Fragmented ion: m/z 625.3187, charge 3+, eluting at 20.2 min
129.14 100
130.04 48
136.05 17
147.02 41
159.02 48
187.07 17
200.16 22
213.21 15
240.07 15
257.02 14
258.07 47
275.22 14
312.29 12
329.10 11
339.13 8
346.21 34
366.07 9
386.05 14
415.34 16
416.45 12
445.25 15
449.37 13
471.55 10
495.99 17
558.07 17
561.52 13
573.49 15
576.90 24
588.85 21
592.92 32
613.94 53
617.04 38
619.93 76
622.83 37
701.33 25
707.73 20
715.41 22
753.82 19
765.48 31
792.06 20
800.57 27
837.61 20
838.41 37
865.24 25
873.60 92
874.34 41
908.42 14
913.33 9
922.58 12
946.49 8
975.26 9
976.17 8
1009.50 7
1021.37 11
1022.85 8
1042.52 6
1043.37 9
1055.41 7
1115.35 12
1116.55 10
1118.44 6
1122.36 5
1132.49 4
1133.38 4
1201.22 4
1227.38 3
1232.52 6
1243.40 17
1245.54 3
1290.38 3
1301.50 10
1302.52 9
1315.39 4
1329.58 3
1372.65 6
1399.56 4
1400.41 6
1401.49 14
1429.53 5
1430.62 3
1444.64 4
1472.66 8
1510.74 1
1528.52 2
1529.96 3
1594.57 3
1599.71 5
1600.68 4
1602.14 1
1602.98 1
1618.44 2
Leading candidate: KAEESRGEINEWVAQK
Probability: 99%
Modifications: none
Elemental formula: C80H128N24O28
Calculated mass: 1872.9330 Da
Precursor mass error: +0.7 ppm
Bonds covered: 12 of 15
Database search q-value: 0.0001
Protein: Leukocyte elastase inhibitor (serpinb6.L, Q7SYX2)
Species: Xenopus laevis
Measured neutral mass: 1872.934 Da
Peak labels: y1-18 = 129.14 | y15^2 = 873.60 | imm W = 159.02 | y7 = 874.34 | y1 = 147.02 | y14^2 = 838.41 | y3 = 346.21 | b14^2 = 800.57 | b6 = 701.33 | b15^3 or y15-18^3 = 576.90 | b2 = 200.16 | b12^2 = 715.41 | b10^2 = 558.07 | b11^3 = 415.34 | y4 = 445.25 | y2 = 275.22 | b3 = 329.10 | b14 = 1599.71 | b12 = 1429.53 | b14 iso1 = 1600.68 | y11 = 1329.58 | b12 iso1 = 1430.62 | b13-18 = 1510.74

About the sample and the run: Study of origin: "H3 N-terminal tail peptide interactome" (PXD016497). Derived from Xenopus laevis. Recorded for this sample: material: egg extract; extract: biotinylated H3.3 N-terminal tail peptide pull-down, streptavidin beads. Protein cleavage by trypsin. Spectra were acquired by HCD fragmentation; the instrument was Orbitrap Fusion. Fragment tolerance: 0.5 m/z.